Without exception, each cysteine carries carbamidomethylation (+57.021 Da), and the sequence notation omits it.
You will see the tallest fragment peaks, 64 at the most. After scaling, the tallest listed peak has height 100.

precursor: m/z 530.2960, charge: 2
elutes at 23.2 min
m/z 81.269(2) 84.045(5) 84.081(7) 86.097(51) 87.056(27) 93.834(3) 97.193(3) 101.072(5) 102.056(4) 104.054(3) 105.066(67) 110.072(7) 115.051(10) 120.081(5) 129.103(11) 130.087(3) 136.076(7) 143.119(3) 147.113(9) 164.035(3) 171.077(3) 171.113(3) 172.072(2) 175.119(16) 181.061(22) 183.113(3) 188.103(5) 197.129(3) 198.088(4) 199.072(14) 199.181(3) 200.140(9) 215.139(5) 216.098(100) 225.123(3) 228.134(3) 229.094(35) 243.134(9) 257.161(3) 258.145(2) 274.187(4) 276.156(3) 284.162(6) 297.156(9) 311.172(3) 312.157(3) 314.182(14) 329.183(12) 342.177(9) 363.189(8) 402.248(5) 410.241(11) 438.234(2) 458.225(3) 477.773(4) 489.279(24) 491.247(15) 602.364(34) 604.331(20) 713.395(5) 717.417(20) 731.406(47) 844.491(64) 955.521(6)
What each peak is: 216.098 b2, 844.491 y7, 86.097 Imm-L/I, 731.406 y6, 602.364 y5, 489.279 y4, 175.119 y1, 199.072 b2-NH3, 329.183 b3, 243.134 internal-LE, 200.140 internal-QV-CO, 955.521 y8-NH3, 713.395 y6-H2O, 215.139 internal-LE-CO, 84.045 Imm-E-H2O, 402.248 y3, 101.072 Imm-Q, 188.103 a2, 198.088 b2-H2O, 477.773 y8-H2O++, 274.187 y2, 102.056 Imm-E, 311.172 b3-H2O, 312.157 b3-NH3, 257.161 y2-NH3, 225.123 internal-LE-H2O, 458.225 b4, 228.134 internal-QV
Suggested sequence: SQLELSQVR (confident)
Molecular formula: C44H78N14O16 | Calculated monoisotopic mass: 1058.5720 Da | Precursor error: +5.1 ppm | Share of listed intensity explained: 55% | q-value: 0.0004 | Observed mass: 1058.577 Da | Stretches of unproven order: S1-Q2

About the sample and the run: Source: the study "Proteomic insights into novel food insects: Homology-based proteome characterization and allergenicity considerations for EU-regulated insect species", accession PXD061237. Experimental condition: material: dried whole insect powder. Enzyme used for proteolysis: trypsin. Spectra from Q Exactive HF.